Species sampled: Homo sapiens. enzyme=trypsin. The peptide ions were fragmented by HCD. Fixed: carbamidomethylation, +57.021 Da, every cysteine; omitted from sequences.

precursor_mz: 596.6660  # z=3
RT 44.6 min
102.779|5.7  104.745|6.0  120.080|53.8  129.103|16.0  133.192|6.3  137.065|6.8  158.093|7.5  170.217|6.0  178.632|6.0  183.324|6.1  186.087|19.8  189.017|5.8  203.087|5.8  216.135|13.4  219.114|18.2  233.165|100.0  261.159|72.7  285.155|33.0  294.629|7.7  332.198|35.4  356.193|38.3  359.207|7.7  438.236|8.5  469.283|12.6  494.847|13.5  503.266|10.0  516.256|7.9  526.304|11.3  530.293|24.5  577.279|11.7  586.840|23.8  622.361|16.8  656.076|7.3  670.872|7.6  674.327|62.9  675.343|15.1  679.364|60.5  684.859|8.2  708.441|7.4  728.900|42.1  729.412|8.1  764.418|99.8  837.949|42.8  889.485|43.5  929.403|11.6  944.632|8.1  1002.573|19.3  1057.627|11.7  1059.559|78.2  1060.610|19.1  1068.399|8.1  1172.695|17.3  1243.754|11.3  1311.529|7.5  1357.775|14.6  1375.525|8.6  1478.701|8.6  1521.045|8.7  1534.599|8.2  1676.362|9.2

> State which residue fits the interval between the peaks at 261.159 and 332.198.
For a gap of 71.039, the match is alanine (A), with residue mass 71.037.

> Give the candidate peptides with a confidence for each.
IFAVNAIGISKPSMPSR (prob. 99%)

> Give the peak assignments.
359.207 -> y3, 577.279 -> y5, 674.327 -> y6, 1059.559 -> y10, 530.293 -> y10^2, 679.364 -> y13^2, 728.900 -> y14^2, 764.418 -> y15^2, 837.949 -> y16^2, 261.159 -> b2, 332.198 -> b3, 158.093 -> y1-NH3, 233.165 -> a2, 186.087 -> int NA, 216.135 -> int SK, 219.114 -> int FA, 285.155 -> int AVN, 356.193 -> int AVNA, 120.080 -> immonium F

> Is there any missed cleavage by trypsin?
Count: 0.